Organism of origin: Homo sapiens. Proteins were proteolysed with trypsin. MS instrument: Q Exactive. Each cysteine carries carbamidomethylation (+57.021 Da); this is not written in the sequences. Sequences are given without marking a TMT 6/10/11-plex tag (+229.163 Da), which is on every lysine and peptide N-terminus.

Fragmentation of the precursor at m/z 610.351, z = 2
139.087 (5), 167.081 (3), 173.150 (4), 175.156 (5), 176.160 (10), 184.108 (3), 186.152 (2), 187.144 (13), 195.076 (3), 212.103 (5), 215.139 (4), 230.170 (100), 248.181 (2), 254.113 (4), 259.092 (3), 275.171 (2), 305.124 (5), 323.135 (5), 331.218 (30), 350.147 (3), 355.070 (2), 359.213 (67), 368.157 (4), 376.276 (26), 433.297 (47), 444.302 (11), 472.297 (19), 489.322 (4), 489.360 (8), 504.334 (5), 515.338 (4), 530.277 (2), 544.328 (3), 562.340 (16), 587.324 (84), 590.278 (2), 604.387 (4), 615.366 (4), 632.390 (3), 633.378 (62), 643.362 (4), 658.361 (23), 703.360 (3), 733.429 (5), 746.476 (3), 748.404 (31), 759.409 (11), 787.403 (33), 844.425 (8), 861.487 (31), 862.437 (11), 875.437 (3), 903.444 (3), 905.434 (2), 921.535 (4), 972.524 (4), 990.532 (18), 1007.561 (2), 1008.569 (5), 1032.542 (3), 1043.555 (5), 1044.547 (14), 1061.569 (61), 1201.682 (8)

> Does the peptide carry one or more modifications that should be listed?
No modification to report.

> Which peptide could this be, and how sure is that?
EIDAEGK (prob. 0.99)

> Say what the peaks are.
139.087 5 unknown
167.081 3 unknown
173.150 4 unknown
175.156 5 unknown
176.160 10 unknown
184.108 3 unknown
186.152 2 unknown
187.144 13 unknown
195.076 3 unknown
212.103 5 unknown
215.139 4 unknown
230.170 100 whole tag
248.181 2 unknown
254.113 4 unknown
259.092 3 unknown
275.171 2 unknown
305.124 5 unknown
323.135 5 unknown
331.218 30 a1
350.147 3 unknown
355.070 2 unknown
359.213 67 b1
368.157 4 unknown
376.276 26 y1
433.297 47 y2
444.302 11 a2
472.297 19 b2
489.322 4 unknown
489.360 8 unknown
504.334 5 unknown
515.338 4 unknown
530.277 2 unknown
544.328 3 y3-18
562.340 16 y3
587.324 84 b3
590.278 2 unknown
604.387 4 unknown
615.366 4 y4-18
632.390 3 unknown
633.378 62 y4
643.362 4 unknown
658.361 23 b4
703.360 3 unknown
733.429 5 unknown
746.476 3 unknown
748.404 31 y5
759.409 11 a5
787.403 33 b5
844.425 8 b6
861.487 31 y6
862.437 11 unknown
875.437 3 unknown
903.444 3 unknown
905.434 2 unknown
921.535 4 unknown
972.524 4 unknown
990.532 18 unknown
1007.561 2 unknown
1008.569 5 unknown
1032.542 3 unknown
1043.555 5 unknown
1044.547 14 unknown
1061.569 61 unknown
1201.682 8 unknown

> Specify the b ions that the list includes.
b1, b2, b3, b4, b5 and b6.

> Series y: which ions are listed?
y1, y2, y3, y4, y5 and y6.

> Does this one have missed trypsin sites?
The peptide contains none.